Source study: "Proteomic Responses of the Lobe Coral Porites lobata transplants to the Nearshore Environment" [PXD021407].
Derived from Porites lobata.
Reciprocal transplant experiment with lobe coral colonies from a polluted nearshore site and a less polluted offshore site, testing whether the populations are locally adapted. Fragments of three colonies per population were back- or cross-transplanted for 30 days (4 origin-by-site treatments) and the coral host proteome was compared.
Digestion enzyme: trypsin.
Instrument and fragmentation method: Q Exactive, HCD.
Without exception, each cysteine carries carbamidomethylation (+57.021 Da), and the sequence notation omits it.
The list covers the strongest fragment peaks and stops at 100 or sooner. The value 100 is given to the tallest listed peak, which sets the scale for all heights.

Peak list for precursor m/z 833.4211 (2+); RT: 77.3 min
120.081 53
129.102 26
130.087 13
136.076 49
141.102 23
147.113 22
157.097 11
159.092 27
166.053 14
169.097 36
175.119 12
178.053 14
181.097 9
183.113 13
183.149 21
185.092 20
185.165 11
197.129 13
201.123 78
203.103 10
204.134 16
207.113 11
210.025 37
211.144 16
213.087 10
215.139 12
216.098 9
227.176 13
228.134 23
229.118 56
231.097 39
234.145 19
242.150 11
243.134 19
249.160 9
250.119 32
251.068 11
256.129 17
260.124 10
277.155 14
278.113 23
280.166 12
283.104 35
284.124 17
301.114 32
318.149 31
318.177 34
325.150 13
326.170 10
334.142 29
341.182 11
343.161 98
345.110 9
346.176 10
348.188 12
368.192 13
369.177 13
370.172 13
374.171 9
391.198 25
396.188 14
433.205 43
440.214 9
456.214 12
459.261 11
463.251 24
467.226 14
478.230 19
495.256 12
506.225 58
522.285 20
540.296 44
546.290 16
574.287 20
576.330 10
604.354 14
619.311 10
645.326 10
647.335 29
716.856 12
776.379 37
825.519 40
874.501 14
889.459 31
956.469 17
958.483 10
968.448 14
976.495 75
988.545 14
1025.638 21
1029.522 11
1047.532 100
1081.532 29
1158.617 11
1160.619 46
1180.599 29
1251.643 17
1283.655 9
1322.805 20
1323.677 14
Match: DLNYLASLETLDNGK (prob. 0.99)
Modified residues: none | Calculated monoisotopic mass: 1664.8257 Da | Error: +1.1 ppm | Explained intensity: 41% | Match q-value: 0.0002 | Taxon: Porites lobata | Neutral mass: 1664.828 Da | Order not fixed by the main ion series: D1-L2
Peaks accounted for:
y1 147.113
y2 204.134
y3 318.177
y4 433.205
y5 546.290
y6 647.335
y7 776.379
y8 889.459
y9 976.495
y10 1047.532
y11 1160.619
y12 1323.677
b2 229.118
b3 343.161
b4 506.225
b5 619.311
y1-H2O 129.102
y1-NH3 130.087
y9-H2O 958.483
y10-H2O 1029.522
b3-H2O 325.150
a2 201.123
a4 478.230
internal LNY 391.198
immonium Y 136.076